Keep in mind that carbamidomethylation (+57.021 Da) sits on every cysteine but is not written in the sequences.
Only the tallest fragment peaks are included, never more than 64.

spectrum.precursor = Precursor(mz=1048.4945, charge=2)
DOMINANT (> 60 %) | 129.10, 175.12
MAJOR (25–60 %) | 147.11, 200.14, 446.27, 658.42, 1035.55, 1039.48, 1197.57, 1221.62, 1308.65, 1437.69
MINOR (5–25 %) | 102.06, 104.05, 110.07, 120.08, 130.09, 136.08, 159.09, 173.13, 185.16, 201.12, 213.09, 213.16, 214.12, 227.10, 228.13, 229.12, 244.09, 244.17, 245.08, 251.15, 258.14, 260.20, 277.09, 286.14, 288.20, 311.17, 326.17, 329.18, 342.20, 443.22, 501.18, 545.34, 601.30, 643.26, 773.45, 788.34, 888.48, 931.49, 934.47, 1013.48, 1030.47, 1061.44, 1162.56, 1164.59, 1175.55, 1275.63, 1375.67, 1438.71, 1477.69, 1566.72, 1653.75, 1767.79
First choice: AKENSEESGEFDDLVSALR
Reliability: secure, 99%
Precursor error: +1.9 ppm; Explained intensity: 53%; Bond coverage: 16 of 18; Measured neutral mass: 2094.974 Da; Residues whose order the peaks leave open: A1-K2, S16-A17
Assigned peaks:
m/z 175.12: y1
m/z 288.20: y2
m/z 446.27: y4
m/z 545.34: y5
m/z 658.42: y6
m/z 773.45: y7
m/z 888.48: y8
m/z 1035.55: y9
m/z 1164.59: y10
m/z 1221.62: y11
m/z 1308.65: y12
m/z 1437.69: y13
m/z 1566.72: y14
m/z 1653.75: y15
m/z 1767.79: y16
m/z 200.14: b2
m/z 329.18: b3
m/z 443.22: b4
m/z 788.34: b7
m/z 1061.44: b10
m/z 311.17: b3-H2O
m/z 1039.48: precursor-H2O^2
m/z 185.16: internal LV-CO
m/z 201.12: internal DL-CO
m/z 213.16: internal LV
m/z 229.12: internal DL
m/z 244.09: internal EN
m/z 258.14: internal KE
m/z 102.06: imm(E)
m/z 120.08: imm(F)

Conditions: Sampled organism(s): Homo sapiens. Sample conditions: material: bladder tissue; method: LC-MS/MS, Q Exactive HF. Proteolysis: trypsin. For these spectra the fragmentation method was HCD.